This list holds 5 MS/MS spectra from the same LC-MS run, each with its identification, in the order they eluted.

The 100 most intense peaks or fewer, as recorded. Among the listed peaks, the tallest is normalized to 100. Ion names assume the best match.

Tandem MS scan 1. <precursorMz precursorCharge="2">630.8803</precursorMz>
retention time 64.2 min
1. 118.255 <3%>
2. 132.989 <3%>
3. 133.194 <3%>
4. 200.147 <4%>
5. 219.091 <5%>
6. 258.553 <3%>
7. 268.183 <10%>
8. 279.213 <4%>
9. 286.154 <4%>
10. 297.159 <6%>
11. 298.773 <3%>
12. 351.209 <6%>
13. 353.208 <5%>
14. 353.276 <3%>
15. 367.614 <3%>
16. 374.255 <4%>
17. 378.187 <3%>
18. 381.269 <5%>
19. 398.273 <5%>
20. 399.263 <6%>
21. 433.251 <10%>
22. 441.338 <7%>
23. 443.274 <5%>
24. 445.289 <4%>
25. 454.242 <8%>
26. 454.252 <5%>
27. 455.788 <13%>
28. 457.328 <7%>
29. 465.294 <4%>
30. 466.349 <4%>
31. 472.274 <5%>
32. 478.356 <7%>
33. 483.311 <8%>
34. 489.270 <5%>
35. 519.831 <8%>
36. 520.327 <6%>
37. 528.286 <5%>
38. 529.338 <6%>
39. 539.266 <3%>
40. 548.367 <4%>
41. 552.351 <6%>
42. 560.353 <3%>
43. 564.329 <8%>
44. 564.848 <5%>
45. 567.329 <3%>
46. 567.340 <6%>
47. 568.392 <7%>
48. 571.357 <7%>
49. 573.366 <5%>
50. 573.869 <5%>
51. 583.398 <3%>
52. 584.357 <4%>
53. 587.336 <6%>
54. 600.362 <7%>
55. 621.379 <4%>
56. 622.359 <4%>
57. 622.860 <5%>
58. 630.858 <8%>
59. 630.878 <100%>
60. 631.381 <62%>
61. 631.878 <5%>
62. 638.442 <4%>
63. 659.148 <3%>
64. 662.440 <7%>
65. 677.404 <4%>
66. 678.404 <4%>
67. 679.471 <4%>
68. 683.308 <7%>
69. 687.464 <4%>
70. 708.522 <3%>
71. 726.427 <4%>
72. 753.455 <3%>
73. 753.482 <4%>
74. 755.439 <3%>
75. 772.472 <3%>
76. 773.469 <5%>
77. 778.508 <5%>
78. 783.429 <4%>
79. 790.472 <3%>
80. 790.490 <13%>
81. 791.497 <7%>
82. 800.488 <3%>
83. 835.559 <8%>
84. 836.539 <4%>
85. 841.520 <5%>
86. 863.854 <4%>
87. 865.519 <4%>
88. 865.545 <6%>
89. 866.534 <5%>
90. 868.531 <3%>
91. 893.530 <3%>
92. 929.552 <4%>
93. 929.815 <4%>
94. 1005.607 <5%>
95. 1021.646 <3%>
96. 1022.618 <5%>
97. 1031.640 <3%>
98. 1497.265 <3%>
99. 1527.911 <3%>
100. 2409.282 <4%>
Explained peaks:
* 351.209 = y3+ +KFG
* 564.329 = y5+ +GR
* 677.404 = y6+ +I
* 790.490 = y7+ +L
* 573.366 = y10++ +AKR
* 584.357 = b5+
* 455.788 = b8++ +IGR
* 519.831 = b9++ +K
* 773.469 = y7-NH3+
* 929.552 = y8-NH3+
* 465.294 = y8-NH3++
* 529.338 = y9-NH3++
* 564.848 = y10-NH3++
* 297.159 = b3-H2O+
* 454.242 = b4-NH3+
* 567.329 = b5-NH3+
* 893.530 = b8-NH3+
* 1021.646 = b9-NH3+
* 622.359 = prec-NH3++
* 573.869 = y10++ M+1
* 622.860 = prec-NH3++ M+1
* 791.497 = y7+ M+1
Leading candidate: DAKRLIGRKFG, probability 99%

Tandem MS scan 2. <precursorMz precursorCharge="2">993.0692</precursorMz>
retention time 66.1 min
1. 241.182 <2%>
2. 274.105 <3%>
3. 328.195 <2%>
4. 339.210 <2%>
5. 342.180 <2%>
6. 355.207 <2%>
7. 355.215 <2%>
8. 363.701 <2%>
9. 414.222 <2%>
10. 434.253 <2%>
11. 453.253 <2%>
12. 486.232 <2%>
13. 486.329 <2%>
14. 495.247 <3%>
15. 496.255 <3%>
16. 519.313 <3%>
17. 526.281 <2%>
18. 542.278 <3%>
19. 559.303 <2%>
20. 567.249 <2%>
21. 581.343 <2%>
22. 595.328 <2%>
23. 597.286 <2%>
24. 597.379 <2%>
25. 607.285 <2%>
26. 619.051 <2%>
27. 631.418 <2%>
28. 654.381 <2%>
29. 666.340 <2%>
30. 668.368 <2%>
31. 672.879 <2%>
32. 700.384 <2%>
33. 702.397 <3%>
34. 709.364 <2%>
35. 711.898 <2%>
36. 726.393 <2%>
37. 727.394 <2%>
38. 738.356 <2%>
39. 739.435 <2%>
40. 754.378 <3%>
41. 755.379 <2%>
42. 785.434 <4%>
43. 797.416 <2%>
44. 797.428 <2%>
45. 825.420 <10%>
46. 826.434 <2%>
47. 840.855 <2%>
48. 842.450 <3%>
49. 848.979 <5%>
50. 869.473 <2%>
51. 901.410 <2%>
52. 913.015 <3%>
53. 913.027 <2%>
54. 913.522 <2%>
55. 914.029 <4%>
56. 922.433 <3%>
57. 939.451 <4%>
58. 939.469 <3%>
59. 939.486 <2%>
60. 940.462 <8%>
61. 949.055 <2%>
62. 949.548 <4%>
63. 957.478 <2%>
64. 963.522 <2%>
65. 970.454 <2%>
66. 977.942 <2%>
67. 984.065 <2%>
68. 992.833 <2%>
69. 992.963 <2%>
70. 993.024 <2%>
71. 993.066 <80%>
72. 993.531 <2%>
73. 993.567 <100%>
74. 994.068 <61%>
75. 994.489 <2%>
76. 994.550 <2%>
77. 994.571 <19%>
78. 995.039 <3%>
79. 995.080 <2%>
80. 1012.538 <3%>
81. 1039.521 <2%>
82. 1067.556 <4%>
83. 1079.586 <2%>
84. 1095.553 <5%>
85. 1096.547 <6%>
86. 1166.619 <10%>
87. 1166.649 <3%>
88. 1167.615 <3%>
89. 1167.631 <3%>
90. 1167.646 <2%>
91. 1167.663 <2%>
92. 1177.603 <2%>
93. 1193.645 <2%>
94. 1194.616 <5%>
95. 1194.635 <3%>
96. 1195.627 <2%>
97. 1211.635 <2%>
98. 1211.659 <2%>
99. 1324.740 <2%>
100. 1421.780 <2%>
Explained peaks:
* 754.378 = b8+
* 825.420 = b9+ +A
* 939.469 = b10+ +N
* 1095.553 = b12+ +VG
* 1194.616 = b13+ +V
* 1421.780 = b15+ +KV
* 848.979 = b17++ +FK
* 913.027 = b18++ +K
* 922.433 = b10-NH3+
* 1177.603 = b13-NH3+
* 702.397 = b15-H2O++
* 726.393 = a8+
* 797.428 = a9+
* 1067.556 = a12+
* 1166.619 = a13+
* 984.065 = prec-H2O++
* 993.066 = prec++
* 727.394 = a8+ M+1
* 755.379 = b8+ M+1
* 913.522 = b18++ M+1
* 914.029 = b18++ M+2
* 993.567 = prec++ M+1
* 994.068 = prec++ M+2
* 994.571 = prec++ M+3
* 1096.547 = b12+ M+1
* 1167.615 = a13+ M+1
* 1167.631 = a13+ M+1
* 1195.627 = b13+ M+1
Leading candidate: DAVRGSPAANVGVKVFKKAA, probability 90%

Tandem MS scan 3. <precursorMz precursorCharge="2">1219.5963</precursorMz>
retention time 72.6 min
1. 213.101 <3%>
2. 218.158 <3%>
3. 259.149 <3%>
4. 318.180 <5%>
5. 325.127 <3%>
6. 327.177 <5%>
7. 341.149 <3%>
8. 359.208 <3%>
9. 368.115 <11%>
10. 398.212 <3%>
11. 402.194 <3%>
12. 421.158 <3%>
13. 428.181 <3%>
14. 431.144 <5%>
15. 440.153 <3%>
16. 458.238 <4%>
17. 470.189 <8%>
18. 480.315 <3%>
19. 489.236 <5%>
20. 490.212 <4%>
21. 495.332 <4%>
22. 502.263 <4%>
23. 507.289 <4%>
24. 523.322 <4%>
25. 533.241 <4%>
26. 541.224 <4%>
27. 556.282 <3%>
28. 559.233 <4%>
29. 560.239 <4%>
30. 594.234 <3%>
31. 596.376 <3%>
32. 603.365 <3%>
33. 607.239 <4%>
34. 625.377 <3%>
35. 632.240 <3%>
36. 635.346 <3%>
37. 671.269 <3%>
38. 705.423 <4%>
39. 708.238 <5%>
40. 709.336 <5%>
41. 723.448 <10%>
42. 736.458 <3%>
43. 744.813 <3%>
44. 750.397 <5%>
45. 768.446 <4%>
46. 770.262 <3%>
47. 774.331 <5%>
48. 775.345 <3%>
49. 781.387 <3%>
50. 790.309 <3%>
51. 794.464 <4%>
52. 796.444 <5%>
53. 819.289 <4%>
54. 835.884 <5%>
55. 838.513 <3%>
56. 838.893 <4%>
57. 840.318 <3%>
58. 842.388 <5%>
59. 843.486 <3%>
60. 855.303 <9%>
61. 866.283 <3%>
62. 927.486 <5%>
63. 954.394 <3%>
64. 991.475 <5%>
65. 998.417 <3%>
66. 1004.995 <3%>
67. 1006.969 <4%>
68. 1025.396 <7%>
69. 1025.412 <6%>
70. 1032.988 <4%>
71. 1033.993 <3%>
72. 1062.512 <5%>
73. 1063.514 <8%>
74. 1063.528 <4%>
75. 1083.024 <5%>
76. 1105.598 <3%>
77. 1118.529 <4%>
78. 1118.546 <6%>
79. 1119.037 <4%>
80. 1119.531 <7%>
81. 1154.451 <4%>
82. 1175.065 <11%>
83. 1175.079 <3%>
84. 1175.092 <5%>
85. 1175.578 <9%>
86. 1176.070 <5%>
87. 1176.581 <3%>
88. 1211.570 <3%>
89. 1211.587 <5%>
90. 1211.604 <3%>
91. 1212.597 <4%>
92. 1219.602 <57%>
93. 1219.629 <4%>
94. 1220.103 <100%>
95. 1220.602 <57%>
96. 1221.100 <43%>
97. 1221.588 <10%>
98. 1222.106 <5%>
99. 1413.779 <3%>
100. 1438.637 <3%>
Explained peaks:
* 1413.779 = y14+
* 559.233 = b5+
* 708.238 = b6+ +C[+45.9877]
* 855.303 = b7+ +F
* 1025.412 = b9+ +AV
* 1154.451 = b10+ +E
* 775.345 = b14++
* 1083.024 = b20++
* 1118.529 = b21++ +A
* 1175.079 = b22++ +L
* 341.149 = b3-H2O+
* 470.189 = b4-H2O+
* 541.224 = b5-H2O+
* 1219.602 = prec++
* 1119.037 = b21++ M+1
* 1119.531 = b21++ M+2
* 1220.103 = prec++ M+1
* 1220.602 = prec++ M+2
* 1221.100 = prec++ M+3
Leading candidate: DDKEAC[+45.9877]FAVEGPKLVVSTQTALA, probability 90%

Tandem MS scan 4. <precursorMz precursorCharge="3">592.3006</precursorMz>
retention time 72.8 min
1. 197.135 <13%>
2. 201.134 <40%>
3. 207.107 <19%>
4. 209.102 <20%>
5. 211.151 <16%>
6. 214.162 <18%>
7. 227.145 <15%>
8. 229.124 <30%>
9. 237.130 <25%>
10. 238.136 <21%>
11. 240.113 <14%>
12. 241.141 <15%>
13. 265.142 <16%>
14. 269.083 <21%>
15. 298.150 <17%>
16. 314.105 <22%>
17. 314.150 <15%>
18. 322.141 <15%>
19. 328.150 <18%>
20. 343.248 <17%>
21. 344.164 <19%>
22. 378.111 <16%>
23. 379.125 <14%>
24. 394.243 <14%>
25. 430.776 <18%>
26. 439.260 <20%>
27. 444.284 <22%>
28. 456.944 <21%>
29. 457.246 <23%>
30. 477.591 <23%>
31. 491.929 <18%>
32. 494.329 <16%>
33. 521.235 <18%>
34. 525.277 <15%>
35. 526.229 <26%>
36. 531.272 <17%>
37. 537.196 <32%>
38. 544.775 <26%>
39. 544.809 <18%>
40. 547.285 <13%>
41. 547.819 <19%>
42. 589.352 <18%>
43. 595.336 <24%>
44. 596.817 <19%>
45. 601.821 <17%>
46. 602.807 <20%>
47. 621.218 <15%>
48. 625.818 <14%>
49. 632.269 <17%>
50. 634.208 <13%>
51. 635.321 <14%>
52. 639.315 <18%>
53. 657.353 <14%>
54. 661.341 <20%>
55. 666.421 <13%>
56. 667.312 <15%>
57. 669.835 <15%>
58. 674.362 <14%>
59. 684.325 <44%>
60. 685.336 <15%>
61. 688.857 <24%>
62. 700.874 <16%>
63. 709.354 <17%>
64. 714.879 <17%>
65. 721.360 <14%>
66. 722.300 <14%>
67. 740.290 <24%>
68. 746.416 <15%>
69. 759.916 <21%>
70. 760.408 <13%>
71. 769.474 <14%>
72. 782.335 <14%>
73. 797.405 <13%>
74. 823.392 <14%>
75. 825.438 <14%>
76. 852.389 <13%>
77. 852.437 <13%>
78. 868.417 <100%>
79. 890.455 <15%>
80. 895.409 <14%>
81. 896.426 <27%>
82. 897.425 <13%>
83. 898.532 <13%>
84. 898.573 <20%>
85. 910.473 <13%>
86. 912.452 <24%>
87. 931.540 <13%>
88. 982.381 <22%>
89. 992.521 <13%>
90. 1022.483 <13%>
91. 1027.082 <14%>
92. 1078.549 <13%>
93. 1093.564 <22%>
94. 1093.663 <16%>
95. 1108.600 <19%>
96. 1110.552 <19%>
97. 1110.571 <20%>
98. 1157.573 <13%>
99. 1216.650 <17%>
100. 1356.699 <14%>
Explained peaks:
* 547.819 = y10++
* 378.111 = b3+ +DIC[+45.9877]
* 782.335 = b6+ +FRT
* 895.409 = b7+ +L
* 322.141 = y3-H2O+
* 661.341 = b11-NH3++
Leading candidate: DIC[+45.9877]FRTLKLTTPTYG, probability 90%

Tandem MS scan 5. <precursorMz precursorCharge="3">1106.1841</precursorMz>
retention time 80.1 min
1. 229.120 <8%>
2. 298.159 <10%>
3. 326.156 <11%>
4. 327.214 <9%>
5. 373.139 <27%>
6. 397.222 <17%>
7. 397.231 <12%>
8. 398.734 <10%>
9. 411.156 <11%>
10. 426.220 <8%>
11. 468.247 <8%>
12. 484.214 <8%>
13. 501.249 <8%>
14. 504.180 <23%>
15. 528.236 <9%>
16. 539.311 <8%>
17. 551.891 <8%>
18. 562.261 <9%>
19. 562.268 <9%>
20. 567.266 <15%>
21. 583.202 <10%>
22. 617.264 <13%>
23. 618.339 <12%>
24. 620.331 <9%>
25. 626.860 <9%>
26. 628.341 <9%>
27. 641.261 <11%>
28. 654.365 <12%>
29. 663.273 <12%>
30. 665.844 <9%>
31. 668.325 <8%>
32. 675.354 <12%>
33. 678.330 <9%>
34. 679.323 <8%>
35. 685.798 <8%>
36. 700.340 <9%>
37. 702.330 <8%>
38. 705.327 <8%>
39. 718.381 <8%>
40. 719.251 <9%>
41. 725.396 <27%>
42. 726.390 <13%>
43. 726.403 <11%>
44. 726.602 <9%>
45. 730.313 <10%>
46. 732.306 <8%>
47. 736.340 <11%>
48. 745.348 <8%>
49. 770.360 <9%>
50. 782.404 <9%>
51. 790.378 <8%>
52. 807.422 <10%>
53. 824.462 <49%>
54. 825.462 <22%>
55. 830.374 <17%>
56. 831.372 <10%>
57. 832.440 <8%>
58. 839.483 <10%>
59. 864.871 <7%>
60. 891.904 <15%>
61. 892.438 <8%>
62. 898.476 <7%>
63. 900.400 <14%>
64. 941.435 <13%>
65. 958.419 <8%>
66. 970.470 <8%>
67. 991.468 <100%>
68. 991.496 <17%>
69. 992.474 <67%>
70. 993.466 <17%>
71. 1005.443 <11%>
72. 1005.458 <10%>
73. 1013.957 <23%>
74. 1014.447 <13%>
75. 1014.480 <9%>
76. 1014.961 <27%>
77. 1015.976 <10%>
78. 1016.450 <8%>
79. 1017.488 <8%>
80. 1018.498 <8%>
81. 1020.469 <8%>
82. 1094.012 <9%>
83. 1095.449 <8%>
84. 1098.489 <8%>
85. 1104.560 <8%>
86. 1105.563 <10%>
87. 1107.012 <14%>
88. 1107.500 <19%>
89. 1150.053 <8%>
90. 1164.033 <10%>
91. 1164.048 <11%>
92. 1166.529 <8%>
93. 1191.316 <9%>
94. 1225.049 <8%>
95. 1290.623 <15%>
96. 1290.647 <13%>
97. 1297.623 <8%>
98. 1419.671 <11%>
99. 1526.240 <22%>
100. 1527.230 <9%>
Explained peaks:
* 567.266 = y5+
* 991.468 = y9+
* 1104.560 = y10+ +I
* 1290.623 = y11+ +W
* 1419.671 = y12+ +E
* 373.139 = b3+ +DEQ
* 504.180 = b4+ +M
* 617.264 = b5+ +L
* 830.374 = b7+ +NV
* 958.419 = b8+ +Q
* 1013.957 = b17++
* 736.340 = b13-NH3++
* 1005.443 = b17-NH3++
* 1098.489 = b18-NH3++
* 397.222 = internal WIP
* 562.268 = internal FVEW
* 831.372 = b7+ M+1
* 992.474 = y9+ M+1
* 1105.563 = y10+ M+1
Leading candidate: DEQMLNVQNKNSSYFVEWIPNNVKTAVC[+45.9877], probability 90%

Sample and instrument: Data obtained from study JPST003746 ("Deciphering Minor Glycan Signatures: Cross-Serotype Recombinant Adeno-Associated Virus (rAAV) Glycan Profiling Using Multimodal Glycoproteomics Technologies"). Sample details: organism: adeno-associated virus (recombinant vector); strain: AAV serotype 5; material: purified recombinant AAV vector preparation. Digestion was done with Asp-N. Spectrometer: timsTOF fleX MALDI-2.